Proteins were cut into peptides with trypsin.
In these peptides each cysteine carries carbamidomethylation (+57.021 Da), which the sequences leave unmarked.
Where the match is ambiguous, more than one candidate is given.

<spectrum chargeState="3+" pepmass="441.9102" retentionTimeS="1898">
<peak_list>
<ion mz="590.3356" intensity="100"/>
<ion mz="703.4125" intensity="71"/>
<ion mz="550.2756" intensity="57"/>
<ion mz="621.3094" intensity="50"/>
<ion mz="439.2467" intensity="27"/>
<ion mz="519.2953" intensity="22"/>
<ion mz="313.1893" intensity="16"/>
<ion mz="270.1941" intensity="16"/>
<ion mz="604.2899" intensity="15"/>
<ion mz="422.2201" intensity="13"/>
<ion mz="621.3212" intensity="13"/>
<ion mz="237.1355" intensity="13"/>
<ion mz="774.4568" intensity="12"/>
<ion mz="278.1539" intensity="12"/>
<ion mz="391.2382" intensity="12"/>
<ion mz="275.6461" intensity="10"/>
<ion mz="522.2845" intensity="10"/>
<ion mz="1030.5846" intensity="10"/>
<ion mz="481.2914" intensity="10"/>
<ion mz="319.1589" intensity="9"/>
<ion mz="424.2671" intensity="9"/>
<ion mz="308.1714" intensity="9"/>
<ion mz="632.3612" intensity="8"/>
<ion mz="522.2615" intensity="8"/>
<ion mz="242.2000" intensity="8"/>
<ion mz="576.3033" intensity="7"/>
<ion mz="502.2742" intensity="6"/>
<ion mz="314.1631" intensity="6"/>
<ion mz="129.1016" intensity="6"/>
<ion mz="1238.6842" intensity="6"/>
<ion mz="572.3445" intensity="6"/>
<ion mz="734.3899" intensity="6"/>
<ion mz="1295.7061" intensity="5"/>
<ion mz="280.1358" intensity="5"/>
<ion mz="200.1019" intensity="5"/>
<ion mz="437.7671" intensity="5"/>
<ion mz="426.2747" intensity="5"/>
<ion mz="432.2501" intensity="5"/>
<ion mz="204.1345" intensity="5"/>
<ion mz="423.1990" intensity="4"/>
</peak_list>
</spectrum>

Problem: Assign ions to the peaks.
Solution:
* 590.34 = y5
* 703.41 = y6
* 550.28 = b5
* 621.31 = b6
* 519.30 = y4
* 313.19 = QAI internal
* 604.29 = b6-NH3
* 422.22 = b4
* 237.14 = b2
* 774.46 = y7
* 278.15 = y2
* 391.24 = y3
* 308.17 = b3
* 502.27 = y4-NH3
* 129.10 = y1-H2O
* 734.39 = b7
* 200.10 = QA internal
* 426.27 = IAQL internal

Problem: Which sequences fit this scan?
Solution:
1) VHANQAIAQLMK [firm]